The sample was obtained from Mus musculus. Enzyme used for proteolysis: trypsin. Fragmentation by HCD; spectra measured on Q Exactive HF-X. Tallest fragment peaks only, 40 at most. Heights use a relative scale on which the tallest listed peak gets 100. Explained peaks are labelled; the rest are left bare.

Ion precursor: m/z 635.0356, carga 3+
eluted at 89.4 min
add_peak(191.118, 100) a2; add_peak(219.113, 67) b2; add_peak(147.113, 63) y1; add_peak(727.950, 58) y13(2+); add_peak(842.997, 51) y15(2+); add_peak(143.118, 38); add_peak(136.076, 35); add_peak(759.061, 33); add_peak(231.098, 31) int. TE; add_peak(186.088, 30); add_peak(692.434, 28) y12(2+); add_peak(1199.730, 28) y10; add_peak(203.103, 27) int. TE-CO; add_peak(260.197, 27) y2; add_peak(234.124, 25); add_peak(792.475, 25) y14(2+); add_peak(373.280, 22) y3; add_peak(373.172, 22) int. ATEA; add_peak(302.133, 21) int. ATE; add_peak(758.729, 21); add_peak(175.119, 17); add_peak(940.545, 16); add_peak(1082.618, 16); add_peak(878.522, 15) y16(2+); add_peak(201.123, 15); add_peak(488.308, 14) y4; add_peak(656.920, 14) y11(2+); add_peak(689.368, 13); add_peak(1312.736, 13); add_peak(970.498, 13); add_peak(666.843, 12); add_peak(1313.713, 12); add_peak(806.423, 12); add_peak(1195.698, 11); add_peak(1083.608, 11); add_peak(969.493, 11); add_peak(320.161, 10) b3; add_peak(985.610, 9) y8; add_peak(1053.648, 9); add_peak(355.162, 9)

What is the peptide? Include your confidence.
FATEAAITILRIDDLIK
Estimated probability: 99%

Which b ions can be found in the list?
b2 and b3.

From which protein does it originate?
T-complex protein 1 subunit alpha (Tcp1, P11983), residues 516 to 532.

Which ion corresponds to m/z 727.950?
The ion observed at m/z 727.950 is y13(2+). It represents the last 13 residues (AAITILRIDDLIK), charge 2+.